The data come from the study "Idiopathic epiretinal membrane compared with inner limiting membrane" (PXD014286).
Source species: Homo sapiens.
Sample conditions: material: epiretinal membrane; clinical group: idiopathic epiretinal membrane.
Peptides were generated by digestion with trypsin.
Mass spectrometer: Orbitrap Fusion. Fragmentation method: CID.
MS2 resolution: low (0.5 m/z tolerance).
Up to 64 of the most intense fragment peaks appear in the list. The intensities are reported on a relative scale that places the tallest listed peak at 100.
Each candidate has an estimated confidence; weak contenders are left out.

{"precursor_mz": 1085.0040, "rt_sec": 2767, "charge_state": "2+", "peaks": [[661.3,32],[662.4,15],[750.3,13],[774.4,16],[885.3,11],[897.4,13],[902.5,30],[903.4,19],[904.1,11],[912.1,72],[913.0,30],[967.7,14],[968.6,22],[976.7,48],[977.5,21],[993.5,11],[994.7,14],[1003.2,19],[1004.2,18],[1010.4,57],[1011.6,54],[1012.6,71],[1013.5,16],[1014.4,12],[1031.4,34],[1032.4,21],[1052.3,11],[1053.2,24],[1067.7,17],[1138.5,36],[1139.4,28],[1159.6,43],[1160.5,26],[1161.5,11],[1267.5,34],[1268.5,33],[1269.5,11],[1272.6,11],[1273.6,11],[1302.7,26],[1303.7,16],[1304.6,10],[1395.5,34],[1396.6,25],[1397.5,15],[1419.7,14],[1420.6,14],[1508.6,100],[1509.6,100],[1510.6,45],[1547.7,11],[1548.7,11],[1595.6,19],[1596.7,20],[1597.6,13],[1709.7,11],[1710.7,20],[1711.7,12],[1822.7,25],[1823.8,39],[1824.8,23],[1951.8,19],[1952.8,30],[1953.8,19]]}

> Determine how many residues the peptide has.
Number of residues: 18.

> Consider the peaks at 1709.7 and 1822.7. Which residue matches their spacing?
A difference of 113.0 is observed; it matches leucine or isoleucine (L/I), residue mass 113.1.

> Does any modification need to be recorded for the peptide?
Yes, specifically carbamidomethylation on C2 and oxidation on M7.

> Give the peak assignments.
661.3,y6
774.4,y7
902.5,y8
1031.4,y9
1159.6,y10
1272.6,y11
1419.7,y12
1547.7,y13
750.3,b6
897.4,b7
1010.4,b8
1138.5,b9
1267.5,b10
1395.5,b11
1508.6,b12
1595.6,b13
1709.7,b14
1822.7,b15
1951.8,b16
885.3,y8-NH3
993.5,b8-NH3
662.4,y6 iso1
903.4,y8 iso1
1032.4,y9 iso1
1139.4,b9 iso1
1160.5,y10 iso1
1268.5,b10 iso1
1396.6,b11 iso1
1420.6,y12 iso1
1509.6,b12 iso1
1548.7,y13 iso1
1596.7,b13 iso1

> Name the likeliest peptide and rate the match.
YC[+57.0215]GQLQM[+15.9949]IQEQISNLEAQ [99%]

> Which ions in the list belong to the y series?
y6, y7, y8, y9, y10, y11, y12 and y13.

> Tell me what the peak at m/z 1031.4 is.
m/z 1031.4 represents y9, namely the last 9 residues (EQISNLEAQ), charge 1+.

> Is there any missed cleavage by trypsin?
No site was missed.